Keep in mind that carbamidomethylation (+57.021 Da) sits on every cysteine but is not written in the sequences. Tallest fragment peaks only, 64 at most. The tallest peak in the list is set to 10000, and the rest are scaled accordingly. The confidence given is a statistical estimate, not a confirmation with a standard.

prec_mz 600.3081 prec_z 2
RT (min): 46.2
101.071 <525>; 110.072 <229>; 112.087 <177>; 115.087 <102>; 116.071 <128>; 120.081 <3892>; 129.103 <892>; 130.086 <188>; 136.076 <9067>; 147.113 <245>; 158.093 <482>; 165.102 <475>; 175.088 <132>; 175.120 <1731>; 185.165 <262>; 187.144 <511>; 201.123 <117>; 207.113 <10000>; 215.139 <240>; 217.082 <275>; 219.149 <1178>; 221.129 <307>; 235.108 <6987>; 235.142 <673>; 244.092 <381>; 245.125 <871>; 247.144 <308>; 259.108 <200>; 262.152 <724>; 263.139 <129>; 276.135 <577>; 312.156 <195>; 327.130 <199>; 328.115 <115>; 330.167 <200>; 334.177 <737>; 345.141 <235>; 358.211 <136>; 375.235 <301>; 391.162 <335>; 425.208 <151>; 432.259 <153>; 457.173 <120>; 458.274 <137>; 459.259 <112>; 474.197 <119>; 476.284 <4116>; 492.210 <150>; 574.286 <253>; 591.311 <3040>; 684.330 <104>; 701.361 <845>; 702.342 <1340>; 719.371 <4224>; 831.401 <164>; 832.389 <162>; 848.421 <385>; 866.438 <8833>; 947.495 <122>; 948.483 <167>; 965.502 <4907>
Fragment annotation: y1 +R (175.120) | y2 +S (262.152) | y3 +L (375.235) | y4 +T (476.284) | y5 +D (591.311) | y6 +Q (719.371) | y7 +F (866.438) | y8 +V (965.502) | b2 +AY (235.108) | b3 +V (334.177) | y1-NH3 (158.093) | y2-NH3 (245.125) | y3-NH3 (358.211) | y4-H2O (458.274) | y4-NH3 (459.259) | y5-NH3 (574.286) | y6-H2O (701.361) | y6-NH3 (702.342) | y7-H2O (848.421) | y7-NH3++ (425.208) | y8-H2O (947.495) | y8-NH3 (948.483) | a2 (207.113) | int TL-CO (187.144) | int LS (201.123) | int TL (215.139) | int DT (217.082) | int VF-CO (219.149) | int QD (244.092) | int VF (247.144) | int YV (263.139) | int FQ (276.135) | int DTL-H2O (312.156) | int QDT-H2O (327.130) | int DTL (330.167) | int QDT (345.141) | int FQD (391.162) | int FQDT (492.210) | immonium Q (101.071) | immonium R-NH3 (112.087) | immonium F (120.081) | immonium Y (136.076)
Candidate: AYVFQDTLSR [very strong]
Mods: none; Mass error: +2.8 ppm; Cleavages seen: 8 of 9; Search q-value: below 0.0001; Protein: Cysteine--tRNA ligase (cysS, A0AA87TGE6); Residues: 44-53

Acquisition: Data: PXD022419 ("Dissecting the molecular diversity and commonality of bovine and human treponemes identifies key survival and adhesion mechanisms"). Sample details: material: cell pellet. Protein digestion was performed with trypsin. The spectra were recorded on Q Exactive.